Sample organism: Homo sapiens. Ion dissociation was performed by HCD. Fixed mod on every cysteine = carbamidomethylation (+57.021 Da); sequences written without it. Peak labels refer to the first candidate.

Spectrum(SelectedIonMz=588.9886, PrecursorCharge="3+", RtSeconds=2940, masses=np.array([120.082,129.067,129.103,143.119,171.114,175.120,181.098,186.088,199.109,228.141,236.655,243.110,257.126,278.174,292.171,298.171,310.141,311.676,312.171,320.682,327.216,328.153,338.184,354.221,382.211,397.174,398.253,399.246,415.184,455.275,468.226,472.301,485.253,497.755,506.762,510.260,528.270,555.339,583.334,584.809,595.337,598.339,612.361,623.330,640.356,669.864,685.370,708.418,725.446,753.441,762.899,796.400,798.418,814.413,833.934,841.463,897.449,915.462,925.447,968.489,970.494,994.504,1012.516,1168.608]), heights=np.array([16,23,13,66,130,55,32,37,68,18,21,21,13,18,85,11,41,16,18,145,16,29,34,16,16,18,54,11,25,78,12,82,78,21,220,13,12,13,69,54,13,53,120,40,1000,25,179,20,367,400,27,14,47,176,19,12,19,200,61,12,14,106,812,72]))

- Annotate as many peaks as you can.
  [(175.120, "y1 +R"), (338.184, "y2 +Y"), (485.253, "y3 +F"), (598.339, "y4 +L"), (685.370, "y5 +S"), (814.413, "y6 +E"), (915.462, "y7 +T"), (1012.516, "y8 +P"), (506.762, "y8 2+"), (327.216, "b3 +RVA"), (398.253, "b4 +A"), (455.275, "b5 +G"), (228.141, "b5 2+"), (583.334, "b6 +Q"), (292.171, "b6 2+"), (640.356, "b7 +G"), (320.682, "b7 2+"), (753.441, "b8 +L"), (468.226, "y3-NH3"), (796.400, "y6-H2O"), (897.449, "y7-H2O"), (994.504, "y8-H2O"), (497.755, "y8-H2O 2+"), (623.330, "b7-NH3"), (311.676, "b7-H2O 2+"), (312.171, "b7-NH3 2+"), (555.339, "a6"), (612.361, "a7"), (725.446, "a8"), (129.067, "AG internal"), (143.119, "VA-CO internal"), (171.114, "VA internal"), (181.098, "PT-H2O internal"), (186.088, "GQ internal"), (199.109, "PT internal"), (243.110, "GQG internal"), (257.126, "AGQ internal"), (310.141, "PTE-H2O internal"), (328.153, "PTE internal"), (415.184, "PTES internal"), (528.270, "PTESL internal"), (120.082, "Imm-F")]

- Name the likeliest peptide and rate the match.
  - RVAAGQGLPTESLFYR, probability 99%